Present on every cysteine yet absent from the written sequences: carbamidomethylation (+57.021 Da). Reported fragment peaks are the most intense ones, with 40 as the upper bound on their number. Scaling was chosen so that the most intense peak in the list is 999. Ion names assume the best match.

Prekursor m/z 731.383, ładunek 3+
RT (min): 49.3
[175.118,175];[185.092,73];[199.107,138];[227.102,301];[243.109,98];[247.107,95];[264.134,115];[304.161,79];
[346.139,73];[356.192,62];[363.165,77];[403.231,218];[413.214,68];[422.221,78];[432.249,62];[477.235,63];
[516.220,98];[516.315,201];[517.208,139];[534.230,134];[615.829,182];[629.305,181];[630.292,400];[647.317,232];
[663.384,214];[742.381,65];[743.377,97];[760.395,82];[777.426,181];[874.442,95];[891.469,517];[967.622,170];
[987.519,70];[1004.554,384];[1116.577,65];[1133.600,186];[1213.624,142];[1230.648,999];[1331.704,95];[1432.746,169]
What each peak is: 1230.648 [y(10)], 891.469 [y(7)], 630.292 [b(6)-NH3], 1004.554 [y(8)], 227.102 [int PE], 647.317 [b(6)], 403.231 [y(3)], 663.384 [y(5)], 516.315 [y(4)], 1133.600 [y(9)], 615.829 [y(10) 2+], 777.426 [y(6)], 629.305 [b(6)-H2O], 175.118 [y(1)], 1432.746 [y(12)], 1213.624 [y(10)-NH3], 517.208 [b(5)-NH3], 199.107 [int TP], 534.230 [b(5)], 264.134 [a(2)], 516.220 [b(5)-H2O], 243.109 [int AGN], 743.377 [b(7)-NH3], 1331.704 [y(11)], 874.442 [y(7)-NH3], 760.395 [b(7)], 304.161 [y(2)], 363.165 [b(3)], 346.139 [b(3)-NH3], 987.519 [y(8)-NH3], 1116.577 [y(9)-NH3], 356.192 [int AGNL]
Proposed peptide: QYAGNLITTPEINNFIVER
Probability correct: 99%
Alternatives: none
Chemical formula: C98H154N26O31; Explained intensity: 90%; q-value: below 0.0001; Protein's organism: Saccharomyces cerevisiae

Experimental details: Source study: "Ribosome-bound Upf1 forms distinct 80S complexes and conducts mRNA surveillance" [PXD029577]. Taxon: Saccharomyces cerevisiae. RNase I-digested lysates; anti-FLAG immunopurification of ribosomes; sucrose cushion pelleting; short SDS-PAGE, in-gel trypsin digestion; nanoLC C18 reversed-phase, 60 min gradient; data-dependent HCD MS/MS on Orbitrap Fusion Lumos or Q Exactive. Experimental condition: method: Orbitrap Fusion Lumos, C-terminal FLAG tag dataset. The peptides come from proteins digested with trypsin.